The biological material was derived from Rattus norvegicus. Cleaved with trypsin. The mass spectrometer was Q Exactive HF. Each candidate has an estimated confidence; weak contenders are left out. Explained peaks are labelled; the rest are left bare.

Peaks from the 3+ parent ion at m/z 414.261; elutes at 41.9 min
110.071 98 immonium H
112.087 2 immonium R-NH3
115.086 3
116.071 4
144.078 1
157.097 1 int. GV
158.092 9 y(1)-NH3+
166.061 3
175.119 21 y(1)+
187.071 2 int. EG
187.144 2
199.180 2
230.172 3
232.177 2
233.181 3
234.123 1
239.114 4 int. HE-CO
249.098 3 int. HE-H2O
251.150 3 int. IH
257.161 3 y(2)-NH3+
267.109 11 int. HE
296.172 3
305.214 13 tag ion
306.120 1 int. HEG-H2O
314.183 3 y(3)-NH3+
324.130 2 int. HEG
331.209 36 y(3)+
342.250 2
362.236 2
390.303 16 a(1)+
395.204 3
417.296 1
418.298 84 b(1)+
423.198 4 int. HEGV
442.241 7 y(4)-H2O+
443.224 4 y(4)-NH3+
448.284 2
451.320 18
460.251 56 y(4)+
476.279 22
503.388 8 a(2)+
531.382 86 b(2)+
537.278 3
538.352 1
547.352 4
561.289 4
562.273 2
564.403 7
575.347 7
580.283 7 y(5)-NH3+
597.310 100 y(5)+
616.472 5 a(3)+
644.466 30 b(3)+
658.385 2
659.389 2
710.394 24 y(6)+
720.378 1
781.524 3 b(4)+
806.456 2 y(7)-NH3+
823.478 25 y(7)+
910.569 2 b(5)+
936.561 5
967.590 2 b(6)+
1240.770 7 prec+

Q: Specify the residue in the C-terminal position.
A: Arginine [R].

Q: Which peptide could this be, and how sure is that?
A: [TMTpro]-LLIHEGVR
Probability: 99%

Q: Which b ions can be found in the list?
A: b1, b2, b3, b4, b5 and b6.

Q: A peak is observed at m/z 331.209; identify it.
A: Assignment for m/z 331.209: y(3)+, i.e. the last 3 residues (GVR), charge 1+.

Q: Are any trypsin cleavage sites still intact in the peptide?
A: It has none.

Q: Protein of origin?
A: Phospholysine phosphohistidine inorganic pyrophosphate phosphatase (Lhpp, Q5I0D5), residues 100 to 107; number of other genes with the same peptide: 1.